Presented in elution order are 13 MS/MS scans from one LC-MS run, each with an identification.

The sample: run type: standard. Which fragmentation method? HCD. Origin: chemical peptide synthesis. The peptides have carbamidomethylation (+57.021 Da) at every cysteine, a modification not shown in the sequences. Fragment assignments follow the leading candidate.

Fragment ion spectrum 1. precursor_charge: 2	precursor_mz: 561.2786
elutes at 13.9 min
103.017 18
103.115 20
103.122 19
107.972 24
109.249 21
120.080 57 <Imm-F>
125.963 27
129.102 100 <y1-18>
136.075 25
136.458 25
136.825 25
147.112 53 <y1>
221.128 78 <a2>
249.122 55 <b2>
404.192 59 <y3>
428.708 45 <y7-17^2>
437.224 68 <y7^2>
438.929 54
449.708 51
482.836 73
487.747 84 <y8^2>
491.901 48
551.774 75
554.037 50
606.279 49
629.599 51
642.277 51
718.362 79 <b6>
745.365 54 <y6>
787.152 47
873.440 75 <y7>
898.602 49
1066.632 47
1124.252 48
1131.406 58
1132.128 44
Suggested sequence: FTQGRQPCK (prob. 0.99)
Formula: C47H76N16O14S; Intensity explained: 45%

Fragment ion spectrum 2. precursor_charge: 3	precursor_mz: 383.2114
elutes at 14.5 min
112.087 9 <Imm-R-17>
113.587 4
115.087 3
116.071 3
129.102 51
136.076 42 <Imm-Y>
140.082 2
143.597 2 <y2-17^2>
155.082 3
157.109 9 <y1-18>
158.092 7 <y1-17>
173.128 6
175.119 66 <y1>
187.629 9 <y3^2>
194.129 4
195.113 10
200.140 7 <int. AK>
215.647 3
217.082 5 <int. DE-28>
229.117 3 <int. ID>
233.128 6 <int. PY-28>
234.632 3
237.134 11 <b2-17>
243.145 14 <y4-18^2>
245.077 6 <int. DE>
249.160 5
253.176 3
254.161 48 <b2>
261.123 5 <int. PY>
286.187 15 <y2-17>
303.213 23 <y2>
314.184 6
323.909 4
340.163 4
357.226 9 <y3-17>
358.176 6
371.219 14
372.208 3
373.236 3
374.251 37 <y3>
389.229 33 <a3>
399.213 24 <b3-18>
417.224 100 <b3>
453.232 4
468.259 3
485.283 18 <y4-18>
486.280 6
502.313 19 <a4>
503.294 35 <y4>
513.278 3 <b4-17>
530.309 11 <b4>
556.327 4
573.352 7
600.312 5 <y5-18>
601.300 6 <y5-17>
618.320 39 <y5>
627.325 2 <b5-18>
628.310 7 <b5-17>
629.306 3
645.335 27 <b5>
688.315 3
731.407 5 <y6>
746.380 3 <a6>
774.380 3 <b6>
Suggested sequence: RPYIDEAKR (prob. 0.99)
Formula: C50H82N16O15; Intensity explained: 80%

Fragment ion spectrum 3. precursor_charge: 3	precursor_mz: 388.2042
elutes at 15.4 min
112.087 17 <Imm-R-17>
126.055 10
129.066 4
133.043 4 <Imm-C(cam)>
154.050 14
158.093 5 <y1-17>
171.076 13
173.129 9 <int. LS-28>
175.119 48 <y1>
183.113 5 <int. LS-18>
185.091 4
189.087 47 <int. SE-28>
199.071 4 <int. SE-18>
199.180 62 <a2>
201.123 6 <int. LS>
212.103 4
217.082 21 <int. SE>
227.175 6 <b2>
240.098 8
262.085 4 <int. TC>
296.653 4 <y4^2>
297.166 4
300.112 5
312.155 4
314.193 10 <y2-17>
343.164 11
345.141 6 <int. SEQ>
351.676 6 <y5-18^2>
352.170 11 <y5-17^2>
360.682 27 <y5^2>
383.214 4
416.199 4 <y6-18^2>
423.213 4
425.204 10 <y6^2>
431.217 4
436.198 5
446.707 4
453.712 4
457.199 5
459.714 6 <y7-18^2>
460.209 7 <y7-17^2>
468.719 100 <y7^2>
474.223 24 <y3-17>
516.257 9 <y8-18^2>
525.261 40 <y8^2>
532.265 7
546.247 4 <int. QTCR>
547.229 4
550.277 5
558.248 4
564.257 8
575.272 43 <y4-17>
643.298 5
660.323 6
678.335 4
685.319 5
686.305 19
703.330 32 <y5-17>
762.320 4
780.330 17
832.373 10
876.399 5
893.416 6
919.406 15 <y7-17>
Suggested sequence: LLSEQTCRR (prob. 0.99)
Formula: C46H83N17O16S; Intensity explained: 73%

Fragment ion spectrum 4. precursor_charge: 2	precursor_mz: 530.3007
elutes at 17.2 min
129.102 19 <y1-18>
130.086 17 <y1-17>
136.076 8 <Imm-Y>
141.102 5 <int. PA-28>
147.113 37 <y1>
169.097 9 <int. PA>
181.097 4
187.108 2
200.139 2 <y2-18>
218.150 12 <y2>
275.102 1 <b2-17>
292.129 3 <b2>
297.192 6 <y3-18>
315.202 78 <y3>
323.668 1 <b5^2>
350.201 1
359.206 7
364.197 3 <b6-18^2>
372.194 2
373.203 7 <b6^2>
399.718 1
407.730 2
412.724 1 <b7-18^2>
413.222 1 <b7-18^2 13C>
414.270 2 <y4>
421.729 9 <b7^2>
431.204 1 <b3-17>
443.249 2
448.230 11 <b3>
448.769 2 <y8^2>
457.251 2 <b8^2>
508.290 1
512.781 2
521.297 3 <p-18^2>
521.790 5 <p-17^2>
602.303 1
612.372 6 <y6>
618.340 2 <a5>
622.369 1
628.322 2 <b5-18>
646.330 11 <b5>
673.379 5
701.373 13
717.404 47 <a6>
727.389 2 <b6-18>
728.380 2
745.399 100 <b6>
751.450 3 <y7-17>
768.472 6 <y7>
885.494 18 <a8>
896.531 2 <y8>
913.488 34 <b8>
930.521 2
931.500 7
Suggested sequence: YQRPTVPAK (prob. 0.99)
Formula: C48H78N14O13; Intensity explained: 90%

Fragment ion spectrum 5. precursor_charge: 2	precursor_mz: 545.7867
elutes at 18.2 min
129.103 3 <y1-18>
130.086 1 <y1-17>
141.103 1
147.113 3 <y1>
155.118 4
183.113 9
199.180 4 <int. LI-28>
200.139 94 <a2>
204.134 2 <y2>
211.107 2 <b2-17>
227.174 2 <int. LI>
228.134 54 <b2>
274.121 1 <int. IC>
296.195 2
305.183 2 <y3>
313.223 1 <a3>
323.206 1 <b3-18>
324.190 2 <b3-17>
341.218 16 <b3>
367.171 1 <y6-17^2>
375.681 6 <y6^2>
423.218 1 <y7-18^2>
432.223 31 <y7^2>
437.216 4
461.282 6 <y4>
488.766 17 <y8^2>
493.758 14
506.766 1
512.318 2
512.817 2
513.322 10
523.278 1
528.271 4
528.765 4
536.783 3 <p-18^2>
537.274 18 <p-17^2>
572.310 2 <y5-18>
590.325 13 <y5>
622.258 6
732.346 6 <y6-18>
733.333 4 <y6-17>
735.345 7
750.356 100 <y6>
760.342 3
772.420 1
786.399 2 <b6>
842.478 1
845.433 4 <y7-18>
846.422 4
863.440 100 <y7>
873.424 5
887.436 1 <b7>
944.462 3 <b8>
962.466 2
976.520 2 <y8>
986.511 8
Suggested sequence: NLICERTGK (prob. 0.99)
Formula: C44H79N15O15S; Intensity explained: 84%

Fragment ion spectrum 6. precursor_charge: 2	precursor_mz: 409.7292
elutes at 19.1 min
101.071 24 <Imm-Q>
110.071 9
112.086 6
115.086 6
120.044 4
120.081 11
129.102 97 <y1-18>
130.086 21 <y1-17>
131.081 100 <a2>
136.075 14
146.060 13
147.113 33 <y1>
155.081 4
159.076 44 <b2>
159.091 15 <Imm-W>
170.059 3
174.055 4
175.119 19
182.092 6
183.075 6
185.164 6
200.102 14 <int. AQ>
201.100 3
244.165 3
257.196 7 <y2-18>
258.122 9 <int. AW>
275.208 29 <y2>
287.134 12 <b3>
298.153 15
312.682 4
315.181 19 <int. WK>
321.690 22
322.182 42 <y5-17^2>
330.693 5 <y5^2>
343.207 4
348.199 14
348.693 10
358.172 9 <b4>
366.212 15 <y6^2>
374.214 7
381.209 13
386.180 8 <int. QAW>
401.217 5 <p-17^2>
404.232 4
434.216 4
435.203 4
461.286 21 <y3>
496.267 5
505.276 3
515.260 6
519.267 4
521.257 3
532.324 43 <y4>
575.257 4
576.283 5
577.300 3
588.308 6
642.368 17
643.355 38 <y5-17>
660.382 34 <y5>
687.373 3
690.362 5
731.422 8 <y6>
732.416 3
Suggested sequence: SAQAWKK (prob. 0.99)
Formula: C37H59N11O10; Intensity explained: 70%

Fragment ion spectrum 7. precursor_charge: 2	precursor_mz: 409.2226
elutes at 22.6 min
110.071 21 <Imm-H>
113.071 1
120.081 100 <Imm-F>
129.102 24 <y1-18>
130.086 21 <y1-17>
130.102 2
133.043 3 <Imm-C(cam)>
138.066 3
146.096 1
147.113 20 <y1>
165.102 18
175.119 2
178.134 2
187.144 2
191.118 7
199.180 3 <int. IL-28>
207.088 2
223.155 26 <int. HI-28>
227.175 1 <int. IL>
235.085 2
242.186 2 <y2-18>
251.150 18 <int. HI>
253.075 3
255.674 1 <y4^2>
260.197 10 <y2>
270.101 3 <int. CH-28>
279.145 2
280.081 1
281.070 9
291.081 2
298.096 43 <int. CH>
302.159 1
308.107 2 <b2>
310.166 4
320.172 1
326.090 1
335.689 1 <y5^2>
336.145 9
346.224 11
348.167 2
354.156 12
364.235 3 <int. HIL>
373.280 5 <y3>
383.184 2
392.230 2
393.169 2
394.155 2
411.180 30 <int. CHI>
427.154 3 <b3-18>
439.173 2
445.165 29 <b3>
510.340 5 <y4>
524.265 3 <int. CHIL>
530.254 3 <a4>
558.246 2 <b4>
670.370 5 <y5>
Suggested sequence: FCHILK (prob. 0.98)
Formula: C38H60N10O8S; Intensity explained: 78%

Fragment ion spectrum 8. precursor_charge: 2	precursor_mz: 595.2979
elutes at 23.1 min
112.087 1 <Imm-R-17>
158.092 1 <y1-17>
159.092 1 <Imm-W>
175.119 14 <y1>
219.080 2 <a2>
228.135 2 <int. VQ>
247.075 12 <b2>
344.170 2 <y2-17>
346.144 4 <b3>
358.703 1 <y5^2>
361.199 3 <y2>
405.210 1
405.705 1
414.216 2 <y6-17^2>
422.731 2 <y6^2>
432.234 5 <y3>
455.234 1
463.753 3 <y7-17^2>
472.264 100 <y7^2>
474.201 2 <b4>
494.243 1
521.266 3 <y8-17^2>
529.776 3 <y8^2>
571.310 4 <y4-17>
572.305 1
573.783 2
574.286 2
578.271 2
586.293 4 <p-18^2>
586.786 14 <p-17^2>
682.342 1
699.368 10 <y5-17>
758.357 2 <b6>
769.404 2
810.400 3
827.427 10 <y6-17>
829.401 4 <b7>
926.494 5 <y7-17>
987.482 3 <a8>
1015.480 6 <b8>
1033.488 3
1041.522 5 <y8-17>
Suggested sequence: MDVQQRAWR (prob. 0.99)
Formula: C50H80N18O14S; Intensity explained: 92%

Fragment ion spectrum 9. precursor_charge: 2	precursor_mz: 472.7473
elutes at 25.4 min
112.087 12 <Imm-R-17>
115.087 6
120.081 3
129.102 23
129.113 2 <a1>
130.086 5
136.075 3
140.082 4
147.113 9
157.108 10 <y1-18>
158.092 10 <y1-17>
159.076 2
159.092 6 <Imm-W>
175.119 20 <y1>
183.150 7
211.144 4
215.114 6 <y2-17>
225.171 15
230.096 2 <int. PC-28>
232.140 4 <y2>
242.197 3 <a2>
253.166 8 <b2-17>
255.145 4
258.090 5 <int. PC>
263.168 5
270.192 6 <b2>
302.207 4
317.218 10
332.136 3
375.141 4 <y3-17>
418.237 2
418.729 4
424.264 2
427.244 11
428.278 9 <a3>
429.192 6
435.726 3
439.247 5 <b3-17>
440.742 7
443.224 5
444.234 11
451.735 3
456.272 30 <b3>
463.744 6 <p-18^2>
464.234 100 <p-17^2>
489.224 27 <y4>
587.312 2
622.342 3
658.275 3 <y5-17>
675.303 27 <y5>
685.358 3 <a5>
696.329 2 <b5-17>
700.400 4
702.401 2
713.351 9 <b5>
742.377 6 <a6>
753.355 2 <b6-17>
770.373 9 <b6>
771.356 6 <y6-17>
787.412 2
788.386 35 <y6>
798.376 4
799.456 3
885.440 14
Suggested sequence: RLWPCGR (prob. 0.98)
Formula: C41H65N15O9S; Intensity explained: 66%

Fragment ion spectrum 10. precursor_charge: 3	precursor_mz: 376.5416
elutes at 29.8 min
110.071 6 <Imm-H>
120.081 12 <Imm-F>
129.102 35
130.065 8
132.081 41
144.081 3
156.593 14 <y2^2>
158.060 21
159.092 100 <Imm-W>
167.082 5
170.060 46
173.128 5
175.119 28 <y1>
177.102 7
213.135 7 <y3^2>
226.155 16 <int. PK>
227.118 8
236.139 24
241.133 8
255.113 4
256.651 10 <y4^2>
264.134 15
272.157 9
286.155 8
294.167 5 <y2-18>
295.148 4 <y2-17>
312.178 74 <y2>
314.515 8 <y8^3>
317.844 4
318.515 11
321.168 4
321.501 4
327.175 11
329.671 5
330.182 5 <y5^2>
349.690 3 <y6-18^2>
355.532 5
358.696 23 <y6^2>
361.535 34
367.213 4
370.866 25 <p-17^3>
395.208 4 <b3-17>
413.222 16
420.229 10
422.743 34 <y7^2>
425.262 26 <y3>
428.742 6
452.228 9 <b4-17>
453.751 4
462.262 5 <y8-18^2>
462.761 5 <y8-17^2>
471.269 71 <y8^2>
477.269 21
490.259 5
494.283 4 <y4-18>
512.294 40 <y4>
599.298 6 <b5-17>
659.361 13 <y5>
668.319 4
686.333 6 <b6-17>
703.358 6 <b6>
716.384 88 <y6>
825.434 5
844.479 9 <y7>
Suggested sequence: WPKGFSIHR (prob. 0.99)
Formula: C54H78N16O11; Intensity explained: 62%

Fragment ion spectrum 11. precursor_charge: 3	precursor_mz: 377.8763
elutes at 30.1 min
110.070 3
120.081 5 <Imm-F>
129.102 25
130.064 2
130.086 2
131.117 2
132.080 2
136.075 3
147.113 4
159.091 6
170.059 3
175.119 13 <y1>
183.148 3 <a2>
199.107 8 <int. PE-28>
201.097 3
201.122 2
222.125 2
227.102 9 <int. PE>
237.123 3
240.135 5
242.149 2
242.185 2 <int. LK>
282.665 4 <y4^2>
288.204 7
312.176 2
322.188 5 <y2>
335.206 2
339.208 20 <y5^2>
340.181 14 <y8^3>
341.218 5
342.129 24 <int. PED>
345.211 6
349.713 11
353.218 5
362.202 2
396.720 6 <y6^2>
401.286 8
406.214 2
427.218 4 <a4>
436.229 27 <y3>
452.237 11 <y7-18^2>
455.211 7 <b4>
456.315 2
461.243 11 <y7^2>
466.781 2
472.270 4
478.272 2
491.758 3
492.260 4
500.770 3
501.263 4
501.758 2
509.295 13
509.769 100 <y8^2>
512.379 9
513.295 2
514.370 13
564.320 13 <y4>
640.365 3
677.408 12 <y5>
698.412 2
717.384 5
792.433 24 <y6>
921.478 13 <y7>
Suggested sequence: LPEDLKNFR (prob. 0.99)
Formula: C51H82N14O15; Intensity explained: 63%

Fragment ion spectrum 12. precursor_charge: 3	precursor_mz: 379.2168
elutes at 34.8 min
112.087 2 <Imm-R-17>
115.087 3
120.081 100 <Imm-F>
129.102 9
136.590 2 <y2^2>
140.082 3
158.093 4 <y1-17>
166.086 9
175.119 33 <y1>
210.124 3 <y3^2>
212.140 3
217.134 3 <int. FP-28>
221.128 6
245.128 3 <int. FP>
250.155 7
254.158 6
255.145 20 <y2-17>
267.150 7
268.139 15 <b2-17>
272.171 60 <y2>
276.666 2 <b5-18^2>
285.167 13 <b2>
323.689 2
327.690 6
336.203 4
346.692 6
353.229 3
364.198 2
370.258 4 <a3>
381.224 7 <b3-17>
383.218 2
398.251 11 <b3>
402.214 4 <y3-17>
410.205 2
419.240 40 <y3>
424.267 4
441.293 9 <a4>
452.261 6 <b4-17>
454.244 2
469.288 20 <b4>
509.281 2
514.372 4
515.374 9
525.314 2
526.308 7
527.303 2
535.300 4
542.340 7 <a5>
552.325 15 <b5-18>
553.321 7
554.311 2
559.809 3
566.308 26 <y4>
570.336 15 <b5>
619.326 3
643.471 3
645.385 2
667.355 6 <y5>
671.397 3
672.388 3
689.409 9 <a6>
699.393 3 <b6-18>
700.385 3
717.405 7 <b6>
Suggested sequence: QRLATFFPR (prob. 0.99)
Formula: C53H82N16O12; Intensity explained: 75%

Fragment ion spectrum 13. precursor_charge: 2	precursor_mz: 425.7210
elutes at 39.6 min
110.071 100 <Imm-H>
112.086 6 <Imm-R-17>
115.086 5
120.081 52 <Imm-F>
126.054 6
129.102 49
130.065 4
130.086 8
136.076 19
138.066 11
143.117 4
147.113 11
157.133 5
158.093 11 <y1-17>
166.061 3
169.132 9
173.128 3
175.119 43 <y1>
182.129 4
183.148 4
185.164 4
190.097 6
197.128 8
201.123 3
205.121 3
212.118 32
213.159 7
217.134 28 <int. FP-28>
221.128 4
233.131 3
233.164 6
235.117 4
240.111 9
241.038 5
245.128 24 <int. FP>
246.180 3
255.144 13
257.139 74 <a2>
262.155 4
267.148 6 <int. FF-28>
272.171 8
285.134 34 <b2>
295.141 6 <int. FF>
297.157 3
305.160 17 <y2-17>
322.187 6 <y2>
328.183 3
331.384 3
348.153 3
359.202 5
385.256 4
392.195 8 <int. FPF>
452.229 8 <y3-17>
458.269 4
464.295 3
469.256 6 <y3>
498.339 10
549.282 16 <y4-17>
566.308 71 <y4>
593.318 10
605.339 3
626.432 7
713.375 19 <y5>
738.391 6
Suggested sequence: HFPFFR (prob. 0.99)
Formula: C44H55N11O7; Intensity explained: 62%